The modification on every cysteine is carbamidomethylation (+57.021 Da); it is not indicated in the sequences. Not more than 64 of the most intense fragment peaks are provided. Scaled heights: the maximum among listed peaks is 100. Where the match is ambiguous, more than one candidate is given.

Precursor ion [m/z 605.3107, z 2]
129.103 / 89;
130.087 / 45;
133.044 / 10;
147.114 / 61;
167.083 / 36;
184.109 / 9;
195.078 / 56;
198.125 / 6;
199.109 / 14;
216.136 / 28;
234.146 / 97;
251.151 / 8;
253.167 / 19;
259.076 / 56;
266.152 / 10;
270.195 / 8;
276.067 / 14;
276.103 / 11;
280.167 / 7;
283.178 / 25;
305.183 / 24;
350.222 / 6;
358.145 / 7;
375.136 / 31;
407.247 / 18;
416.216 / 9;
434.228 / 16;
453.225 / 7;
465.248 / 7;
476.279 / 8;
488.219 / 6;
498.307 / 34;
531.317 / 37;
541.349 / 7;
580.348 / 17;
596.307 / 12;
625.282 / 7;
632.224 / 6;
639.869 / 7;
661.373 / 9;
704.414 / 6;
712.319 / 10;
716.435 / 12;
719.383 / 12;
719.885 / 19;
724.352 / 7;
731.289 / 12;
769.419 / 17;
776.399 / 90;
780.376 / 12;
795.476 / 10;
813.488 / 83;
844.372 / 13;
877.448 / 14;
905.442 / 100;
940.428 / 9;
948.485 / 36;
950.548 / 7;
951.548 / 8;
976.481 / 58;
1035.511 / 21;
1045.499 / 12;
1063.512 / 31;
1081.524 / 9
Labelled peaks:
147.114  y1 +K
234.146  y2 +S
305.183  y3 +A
434.228  y4 +E
712.319  y6 +YD
940.428  y8 +LD
270.195  b2 +LR
498.307  b4 +LD
661.373  b5 +Y
776.399  b6 +D
905.442  b7 +E
453.225  b7(2+)
976.481  b8 +A
1063.512  b9 +S
129.103  y1-H2O
130.087  y1-NH3
216.136  y2-H2O
416.216  y4-H2O
253.167  b2-NH3
1045.499  b9-H2O
877.448  a7
948.485  a8
1035.511  a9
596.307  p-H2O(2+)
Peptide candidates:
- LRLDYDEASK - 99%
Formula: C52H84N14O19
Calculated monoisotopic mass: 1208.6037 Da
Matched intensity: 56%
Taxon: Trichoplusia ni

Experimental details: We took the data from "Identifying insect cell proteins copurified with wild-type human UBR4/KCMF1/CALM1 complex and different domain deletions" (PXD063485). The sample material stems from Trichoplusia ni. Conditions of this sample: strain: High Five cells; material: purified recombinant human UBR4/KCMF1/CALM1 complex with copurified insect proteins; extract: HisTrap affinity and size-exclusion purification. The protease here was trypsin. Mass spectrometer: Orbitrap Exploris 480. Fragmentation method: HCD.